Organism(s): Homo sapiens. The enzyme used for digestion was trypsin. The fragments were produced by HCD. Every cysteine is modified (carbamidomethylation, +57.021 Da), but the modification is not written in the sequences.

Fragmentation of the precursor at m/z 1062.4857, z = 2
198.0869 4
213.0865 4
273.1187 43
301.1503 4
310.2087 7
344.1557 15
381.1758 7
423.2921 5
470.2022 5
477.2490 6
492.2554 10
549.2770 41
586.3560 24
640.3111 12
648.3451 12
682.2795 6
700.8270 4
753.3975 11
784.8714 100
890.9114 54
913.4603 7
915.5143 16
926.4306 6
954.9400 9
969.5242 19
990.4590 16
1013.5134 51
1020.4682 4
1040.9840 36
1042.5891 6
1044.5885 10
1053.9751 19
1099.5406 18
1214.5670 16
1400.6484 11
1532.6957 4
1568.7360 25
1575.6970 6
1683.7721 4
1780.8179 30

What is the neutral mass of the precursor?
2122.957 Da. Working: subtract the proton mass 1.00728 from the m/z, then multiply by 2.

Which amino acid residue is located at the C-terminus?
The residue is arginine (R).

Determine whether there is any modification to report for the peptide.
Yes. Modification list: carbamylation on the N-terminus.

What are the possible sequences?
1. [Carbamyl]-TAGAPDPAWDWQHVGPGYR | very strong

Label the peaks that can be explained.
mz,ion
784.8714,y13^2
890.9114,y15^2
273.1187,b3
549.2770,y5
1780.8179,y15
1568.7360,y13
1053.9751,precursor-17^2
1099.5406,y9
990.4590,y18^2
1214.5670,y10
344.1557,b4
648.3451,y6
1400.6484,y11
492.2554,y4
954.9400,y17^2
381.1758,internal APDP
913.4603,y8
1575.6970,b14
926.4306,y16^2
682.2795,internal PDPAWD
470.2022,internal DPAW
198.0869,b2-18
213.0865,internal PD
700.8270,y11^2
1683.7721,y14

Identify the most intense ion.
The ion observed at m/z 784.8714 is y13^2. It represents the last 13 residues (PAWDWQHVGPGYR), charge 2+.

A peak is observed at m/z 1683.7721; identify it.
The signal at m/z 1683.7721 corresponds to y14, namely the last 14 residues (DPAWDWQHVGPGYR), charge 1+.

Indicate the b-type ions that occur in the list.
b3, b4 and b14.

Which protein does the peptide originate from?
Nucleolar protein 3 (NOL3, O60936), residues 83 to 101.